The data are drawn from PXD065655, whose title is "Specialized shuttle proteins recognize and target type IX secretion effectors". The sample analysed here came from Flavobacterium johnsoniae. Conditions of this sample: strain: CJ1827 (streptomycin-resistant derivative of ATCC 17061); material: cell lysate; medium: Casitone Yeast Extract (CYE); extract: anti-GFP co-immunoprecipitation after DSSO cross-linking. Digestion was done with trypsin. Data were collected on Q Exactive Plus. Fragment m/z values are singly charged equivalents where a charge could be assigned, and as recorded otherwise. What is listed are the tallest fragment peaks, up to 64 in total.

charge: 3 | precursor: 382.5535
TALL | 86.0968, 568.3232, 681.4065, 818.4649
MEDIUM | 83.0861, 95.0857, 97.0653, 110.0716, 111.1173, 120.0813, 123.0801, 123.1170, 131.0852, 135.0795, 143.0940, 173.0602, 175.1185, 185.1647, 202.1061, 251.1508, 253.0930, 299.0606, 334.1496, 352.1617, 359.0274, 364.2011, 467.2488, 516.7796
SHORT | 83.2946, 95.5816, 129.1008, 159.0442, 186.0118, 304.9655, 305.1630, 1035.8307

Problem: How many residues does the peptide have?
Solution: Its length is 9 residues.

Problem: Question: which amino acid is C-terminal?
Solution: Arginine (R)

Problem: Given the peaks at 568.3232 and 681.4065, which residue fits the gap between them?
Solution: The match is leucine or isoleucine (L/I): gap 113.0833, residue mass 113.0841.

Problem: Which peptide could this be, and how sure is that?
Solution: IVDHLFVFR (secure, 99%)

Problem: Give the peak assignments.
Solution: 86.0968 is imm L/I, 110.0716 is imm H, 120.0813 is imm F, 175.1185 is y1, 185.1647 is a2, 251.1508 is internal-HL, 253.0930 is internal-DH, 305.1630 is y2-NH3, 352.1617 is internal-VDH, 467.2488 is y7^2, 516.7796 is y8^2, 568.3232 is y4, 681.4065 is y5, 818.4649 is y6

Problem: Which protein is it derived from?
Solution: ABC transporter (BKM63_01040, A0A1J7CQG9), residues 497 to 505; number of other genes with the same peptide: 1.

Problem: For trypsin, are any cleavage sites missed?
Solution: No site was missed.